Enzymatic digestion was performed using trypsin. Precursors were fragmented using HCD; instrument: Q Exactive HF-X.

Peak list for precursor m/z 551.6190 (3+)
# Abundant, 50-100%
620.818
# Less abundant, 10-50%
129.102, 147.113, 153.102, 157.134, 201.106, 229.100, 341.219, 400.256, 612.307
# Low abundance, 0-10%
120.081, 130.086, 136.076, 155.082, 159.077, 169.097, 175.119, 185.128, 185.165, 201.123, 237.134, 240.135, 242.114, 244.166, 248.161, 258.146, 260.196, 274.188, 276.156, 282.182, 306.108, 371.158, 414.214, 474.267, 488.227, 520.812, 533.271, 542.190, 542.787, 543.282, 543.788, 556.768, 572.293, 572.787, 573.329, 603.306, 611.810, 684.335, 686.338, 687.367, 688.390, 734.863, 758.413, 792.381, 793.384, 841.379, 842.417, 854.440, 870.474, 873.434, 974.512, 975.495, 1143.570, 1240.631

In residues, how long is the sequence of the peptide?
Number of residues: 16.

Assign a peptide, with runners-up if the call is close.
LAPMPGSENNNKPGVK
Reliability: secure, 99%
Alternatives: none

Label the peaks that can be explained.
620.818 = y12^2; 201.106 = int(PM-28); 129.102 = y1-18; 229.100 = int(PM); 400.256 = y4; 147.113 = y1; 157.134 = a2; 612.307 = y12-17^2; 185.128 = b2; 611.810 = y12-18^2; 130.086 = y1-17; 686.338 = y13^2; 572.293 = y11^2; 1240.631 = y12; 155.082 = int(PG); 734.863 = y14^2; 870.474 = y8; 169.097 = int(AP); 1143.570 = y11; 371.158 = int(PGSE); 282.182 = b3; 242.114 = int(PGS)

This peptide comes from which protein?
Uncharacterized protein (Esi_0022_0160, D8LIK4), residues 115 to 130.

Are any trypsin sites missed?
It has none.